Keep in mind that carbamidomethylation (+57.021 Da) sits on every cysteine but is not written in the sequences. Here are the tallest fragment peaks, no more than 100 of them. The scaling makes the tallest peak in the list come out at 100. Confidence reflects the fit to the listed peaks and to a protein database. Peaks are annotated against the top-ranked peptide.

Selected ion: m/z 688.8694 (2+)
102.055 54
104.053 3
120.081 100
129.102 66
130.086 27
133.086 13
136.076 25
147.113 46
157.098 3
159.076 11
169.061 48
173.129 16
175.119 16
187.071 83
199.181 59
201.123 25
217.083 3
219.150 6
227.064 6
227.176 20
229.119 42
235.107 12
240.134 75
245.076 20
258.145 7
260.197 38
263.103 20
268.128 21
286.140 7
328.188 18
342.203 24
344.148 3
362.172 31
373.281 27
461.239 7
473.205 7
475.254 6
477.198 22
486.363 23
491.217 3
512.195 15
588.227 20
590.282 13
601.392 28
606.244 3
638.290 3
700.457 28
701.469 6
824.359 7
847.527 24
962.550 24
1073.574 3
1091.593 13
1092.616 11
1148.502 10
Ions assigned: 147.113: y1+ +K, 260.197: y2+ +L, 373.281: y3+ +L, 486.363: y4+ +L, 601.392: y5+ +D, 700.457: y6+ +V, 847.527: y7+ +F, 962.550: y8+ +D, 1091.593: y9+ +E, 187.071: b2+ +EG, 286.140: b3+ +V, 129.102: y1-H2O+, 130.086: y1-NH3+, 169.061: b2-H2O+, 268.128: b3-H2O+, 512.195: b5-H2O+, 102.055: a1+, 159.076: a2+, 258.145: a3+, 157.098: int(GV), 199.181: int(LL-CO), 201.123: int(VE-CO), 217.083: int(ED-CO), 227.064: int(ED-H2O), 227.176: int(LL), 229.119: int(VE), 235.107: int(DF-CO), 245.076: int(ED), 263.103: int(DF), 328.188: int(VDL), 342.203: int(DLL), 362.172: int(DFV), 475.254: int(FVDL), 477.198: int(DFVD), 491.217: int(VEDF), 120.081: imm(F)
What it could be:
1. EGVEDFVDLLLK - 99%
Mods: none | Elemental formula: C63H101N13O21 | Cleavages seen: 10 of 11 | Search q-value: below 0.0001 | Precursor neutral mass: 1375.724 Da | Residues the ladder does not order: E1-G2

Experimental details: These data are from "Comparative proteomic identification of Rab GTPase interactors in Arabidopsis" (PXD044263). The biological source of the sample is Arabidopsis thaliana. Experimental condition: strain: Col-0; material: roots; treatment: naphthyl acetic acid; dose: 5 µM; time: 3 days after treatment (17 days growth); medium: 0.3x Murashige and Skoog, 1% sucrose, liquid; extract: anti-GFP co-immunoprecipitation of crosslinked microsomes. Enzymatic digestion was performed using trypsin. Measured on Q Exactive.